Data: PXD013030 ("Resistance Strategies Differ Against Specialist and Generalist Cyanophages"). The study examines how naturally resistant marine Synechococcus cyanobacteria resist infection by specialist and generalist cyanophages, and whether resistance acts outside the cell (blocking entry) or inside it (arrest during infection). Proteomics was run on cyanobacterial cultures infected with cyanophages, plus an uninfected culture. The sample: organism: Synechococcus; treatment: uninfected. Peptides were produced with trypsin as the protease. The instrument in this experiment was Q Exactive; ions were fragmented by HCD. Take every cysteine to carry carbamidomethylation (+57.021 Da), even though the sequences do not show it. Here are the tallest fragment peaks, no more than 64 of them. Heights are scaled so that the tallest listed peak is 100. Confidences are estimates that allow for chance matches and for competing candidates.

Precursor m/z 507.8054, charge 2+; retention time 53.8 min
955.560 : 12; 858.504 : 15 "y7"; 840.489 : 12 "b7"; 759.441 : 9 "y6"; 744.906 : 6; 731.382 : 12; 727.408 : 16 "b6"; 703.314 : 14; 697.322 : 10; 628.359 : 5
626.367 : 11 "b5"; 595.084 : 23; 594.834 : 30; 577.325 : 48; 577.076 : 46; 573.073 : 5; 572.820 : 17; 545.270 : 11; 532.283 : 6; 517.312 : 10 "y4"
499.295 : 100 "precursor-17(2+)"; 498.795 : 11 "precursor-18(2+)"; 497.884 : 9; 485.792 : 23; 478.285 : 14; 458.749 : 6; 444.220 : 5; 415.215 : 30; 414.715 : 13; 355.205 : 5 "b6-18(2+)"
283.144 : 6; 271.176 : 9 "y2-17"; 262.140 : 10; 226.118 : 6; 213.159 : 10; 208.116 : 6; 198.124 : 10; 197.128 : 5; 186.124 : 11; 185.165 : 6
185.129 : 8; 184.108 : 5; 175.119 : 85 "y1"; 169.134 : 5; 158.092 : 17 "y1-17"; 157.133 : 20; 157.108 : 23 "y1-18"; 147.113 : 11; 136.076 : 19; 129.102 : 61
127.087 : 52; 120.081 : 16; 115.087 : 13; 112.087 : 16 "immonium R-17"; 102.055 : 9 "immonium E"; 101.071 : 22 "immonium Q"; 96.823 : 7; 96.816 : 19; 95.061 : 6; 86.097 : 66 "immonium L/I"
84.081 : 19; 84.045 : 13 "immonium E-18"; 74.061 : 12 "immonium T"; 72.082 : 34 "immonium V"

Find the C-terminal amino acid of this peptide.
R = arginine.

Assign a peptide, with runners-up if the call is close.
RVIEQTLR, probability 99%